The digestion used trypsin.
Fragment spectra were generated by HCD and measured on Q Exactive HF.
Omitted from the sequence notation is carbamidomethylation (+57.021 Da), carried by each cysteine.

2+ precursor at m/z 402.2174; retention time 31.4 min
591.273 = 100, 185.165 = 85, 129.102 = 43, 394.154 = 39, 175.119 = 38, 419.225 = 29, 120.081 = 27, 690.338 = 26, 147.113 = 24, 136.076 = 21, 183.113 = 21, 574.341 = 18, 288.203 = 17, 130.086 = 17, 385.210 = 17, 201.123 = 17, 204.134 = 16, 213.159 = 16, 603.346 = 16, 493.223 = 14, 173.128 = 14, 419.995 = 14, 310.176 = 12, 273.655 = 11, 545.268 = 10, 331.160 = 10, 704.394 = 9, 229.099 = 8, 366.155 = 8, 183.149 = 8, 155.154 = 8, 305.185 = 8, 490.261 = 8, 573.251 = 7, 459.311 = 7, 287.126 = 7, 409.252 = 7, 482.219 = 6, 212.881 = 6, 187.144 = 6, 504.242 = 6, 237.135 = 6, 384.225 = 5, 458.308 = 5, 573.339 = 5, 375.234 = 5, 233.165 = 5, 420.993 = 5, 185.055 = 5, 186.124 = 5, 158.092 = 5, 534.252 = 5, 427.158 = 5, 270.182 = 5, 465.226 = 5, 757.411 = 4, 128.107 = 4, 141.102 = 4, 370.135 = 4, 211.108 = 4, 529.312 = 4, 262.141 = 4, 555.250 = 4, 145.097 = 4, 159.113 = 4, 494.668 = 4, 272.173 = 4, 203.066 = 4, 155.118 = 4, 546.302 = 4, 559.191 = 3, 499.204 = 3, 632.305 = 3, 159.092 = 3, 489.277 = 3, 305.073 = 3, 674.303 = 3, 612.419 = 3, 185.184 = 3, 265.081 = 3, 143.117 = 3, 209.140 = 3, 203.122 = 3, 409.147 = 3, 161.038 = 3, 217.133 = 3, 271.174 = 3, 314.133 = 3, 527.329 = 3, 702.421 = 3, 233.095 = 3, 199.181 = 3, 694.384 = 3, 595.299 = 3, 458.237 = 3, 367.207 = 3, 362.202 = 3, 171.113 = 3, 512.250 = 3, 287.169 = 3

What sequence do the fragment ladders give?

The uncharged mass of the precursor at m/z 402.2174 (2+) is 802.420 Da.

y series from the C-terminal end, starting value H2O + H+ (19.018):
y1 147.113: +128.095 = K
y2 204.134: +57.021 = G
y3 305.185: +101.051 = T
y4 362.202: +57.017 = G
y5 419.225: +57.023 = G
y6 534.252: +115.027 = D
y7 591.273: +57.021 = G
y8 690.338: +99.065 = V
The last y ion falls 113.09 short of MH+, which corresponds to L/I

Reading the b ions from the N-terminus, with a proton (1.007) as the start:
b2 213.159: +212.152 = a gap that could be L/I + V
b3 270.182: +57.023 = G
b4 385.210: +115.028 = D

Assigned peptide LVGDGGTGK, theoretical mass 802.418 Da. Telling L from I takes more than these masses.

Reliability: 99%
Annotated peaks: 129.102 [y(1)-H2O]; 130.086 [y(1)-NH3]; 147.113 [y(1)]; 185.165 [a(2)]; 186.124 [y(2)-H2O]; 204.134 [y(2)]; 213.159 [b(2)]; 270.182 [b(3)]; 287.169 [y(3)-H2O]; 305.185 [y(3)]; 362.202 [y(4)]; 385.210 [b(4)]; 419.225 [y(5)]; 534.252 [y(6)]; 591.273 [y(7)]; 690.338 [y(8)]